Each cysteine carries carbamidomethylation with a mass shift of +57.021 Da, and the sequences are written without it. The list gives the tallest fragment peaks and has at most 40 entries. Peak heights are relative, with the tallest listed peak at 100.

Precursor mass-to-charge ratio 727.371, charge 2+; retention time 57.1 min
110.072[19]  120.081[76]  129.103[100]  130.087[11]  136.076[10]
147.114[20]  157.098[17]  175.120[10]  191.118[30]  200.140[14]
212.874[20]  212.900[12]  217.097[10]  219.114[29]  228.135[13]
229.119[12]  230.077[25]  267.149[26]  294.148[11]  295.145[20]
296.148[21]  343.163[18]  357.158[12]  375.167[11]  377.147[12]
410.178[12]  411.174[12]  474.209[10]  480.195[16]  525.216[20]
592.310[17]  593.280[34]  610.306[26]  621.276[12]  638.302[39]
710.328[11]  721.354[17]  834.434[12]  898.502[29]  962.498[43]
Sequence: AFSSVGALEGQLM[+15.9949]K (very strong)
Mods: oxidation on M13
Share of listed intensity explained: 48%
Cleavage: one end was not made by the enzyme
Matched peaks: 147.114 [y1], 294.148 [y2], 592.310 [y5], 721.354 [y6], 834.434 [y7], 962.498 [y9], 219.114 [b2], 129.103 [y1-H2O], 130.087 [y1-NH3], 898.502 [y9-CH4SO], 375.167 [b4-H2O], 191.118 [a2], 228.135 [internal VGA], 120.081 [imm F]

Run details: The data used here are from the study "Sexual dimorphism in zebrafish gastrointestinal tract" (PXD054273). Material from Danio rerio was analysed. Conditions of this sample: material: gastrointestinal tract. Enzyme: trypsin. The instrument was Q Exactive HF, and the fragmentation method was HCD.